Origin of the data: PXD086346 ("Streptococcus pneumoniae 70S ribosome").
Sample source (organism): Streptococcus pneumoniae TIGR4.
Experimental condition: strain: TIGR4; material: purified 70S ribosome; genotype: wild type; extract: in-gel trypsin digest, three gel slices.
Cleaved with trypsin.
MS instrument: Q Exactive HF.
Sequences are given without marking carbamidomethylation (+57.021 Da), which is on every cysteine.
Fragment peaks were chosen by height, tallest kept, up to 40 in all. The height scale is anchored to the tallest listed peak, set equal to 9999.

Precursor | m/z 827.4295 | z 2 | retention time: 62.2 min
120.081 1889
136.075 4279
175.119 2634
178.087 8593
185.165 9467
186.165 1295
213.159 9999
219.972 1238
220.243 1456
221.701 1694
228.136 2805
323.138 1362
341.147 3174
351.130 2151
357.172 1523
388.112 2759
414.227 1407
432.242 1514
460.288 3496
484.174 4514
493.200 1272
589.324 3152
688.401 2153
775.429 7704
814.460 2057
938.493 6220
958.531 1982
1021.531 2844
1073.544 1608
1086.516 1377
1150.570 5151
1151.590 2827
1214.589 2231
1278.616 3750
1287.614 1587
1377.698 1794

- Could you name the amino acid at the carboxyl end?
  R, that is, arginine.

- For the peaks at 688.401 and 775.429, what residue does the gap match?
  The spacing comes out at 87.028. That corresponds to serine (S), residue mass 87.032.

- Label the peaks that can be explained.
  175.119 -> y1 | 460.288 -> y4 | 589.324 -> y5 | 688.401 -> y6 | 775.429 -> y7 | 938.493 -> y8 | 213.159 -> b2 | 1021.531 -> y9-CH4SO | 1150.570 -> y10-CH4SO | 1377.698 -> y12-CH4SO | 185.165 -> a2 | 228.136 -> internal VQ | 136.075 -> imm. Y

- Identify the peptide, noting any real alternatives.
    VLVQEM(ox)YSVETLAR (confidence 0.99)